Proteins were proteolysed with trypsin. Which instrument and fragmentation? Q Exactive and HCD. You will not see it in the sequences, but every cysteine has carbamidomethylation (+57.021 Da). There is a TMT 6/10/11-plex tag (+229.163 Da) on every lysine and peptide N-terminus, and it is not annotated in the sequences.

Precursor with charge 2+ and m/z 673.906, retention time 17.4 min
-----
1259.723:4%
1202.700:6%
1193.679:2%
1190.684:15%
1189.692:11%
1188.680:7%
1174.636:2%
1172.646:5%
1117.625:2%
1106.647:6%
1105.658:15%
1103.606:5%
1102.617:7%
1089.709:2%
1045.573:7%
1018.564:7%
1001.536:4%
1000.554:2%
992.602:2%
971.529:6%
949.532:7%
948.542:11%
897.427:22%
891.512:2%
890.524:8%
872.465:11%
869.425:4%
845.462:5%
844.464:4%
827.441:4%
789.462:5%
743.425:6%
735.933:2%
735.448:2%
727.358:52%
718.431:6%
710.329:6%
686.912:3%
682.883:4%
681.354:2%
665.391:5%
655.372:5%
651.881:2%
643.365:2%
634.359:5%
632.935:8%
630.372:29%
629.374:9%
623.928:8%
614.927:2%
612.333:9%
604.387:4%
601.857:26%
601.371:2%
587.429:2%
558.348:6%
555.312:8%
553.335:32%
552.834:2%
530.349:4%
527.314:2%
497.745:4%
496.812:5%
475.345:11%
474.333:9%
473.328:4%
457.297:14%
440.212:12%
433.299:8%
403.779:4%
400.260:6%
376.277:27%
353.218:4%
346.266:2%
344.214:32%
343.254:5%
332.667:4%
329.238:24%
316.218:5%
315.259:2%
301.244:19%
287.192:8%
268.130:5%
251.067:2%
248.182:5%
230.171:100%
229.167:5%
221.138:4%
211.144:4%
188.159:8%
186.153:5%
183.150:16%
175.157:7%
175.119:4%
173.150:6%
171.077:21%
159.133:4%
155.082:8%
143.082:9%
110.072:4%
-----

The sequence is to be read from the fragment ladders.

The precursor appears at m/z 673.906 with charge 2+; its neutral mass is 1345.797 Da.

With water plus a proton (19.018) as the starting point, the y ladder from the C-terminus reads:
y1 376.277: +357.259 = K(+229.16)
y2 475.345: +99.068 = V
y3 604.387: +129.042 = E
y4 718.431: +114.044 = N
y5 789.462: +71.031 = A
y6 890.524: +101.062 = T
y7 1018.564: +128.040 = Q
MH+ - last y ion: 328.24 = V with the terminal +229.16

b ions read from the N-terminal end; the starting point is a proton (1.007):
b1 329.238: +328.231 = V with the terminal +229.16
b2 457.297: +128.059 = Q
b3 558.348: +101.051 = T
b4 629.374: +71.026 = A
b5 743.425: +114.051 = N
b6 872.465: +129.040 = E
b7 971.529: +99.064 = V
From the last b ion to the whole peptide (MH+, less water): 357.27 = K(+229.16)

The matched peptide reads VQTANEVK and has a calculated mass of 1345.797 Da.

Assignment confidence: near certain, 99%
Peak identities: 376.277 -> y1+ | 475.345 -> y2+ | 604.387 -> y3+ | 718.431 -> y4+ | 789.462 -> y5+ | 890.524 -> y6+ | 1018.564 -> y7+ | 329.238 -> b1+ | 457.297 -> b2+ | 558.348 -> b3+ | 629.374 -> b4+ | 743.425 -> b5+ | 872.465 -> b6+ | 971.529 -> b7+ | 1000.554 -> y7-H2O+ | 1001.536 -> y7-NH3+ | 301.244 -> a1+ | 530.349 -> a3+ | 665.391 -> precursor-NH3++ | 230.171 -> tag ion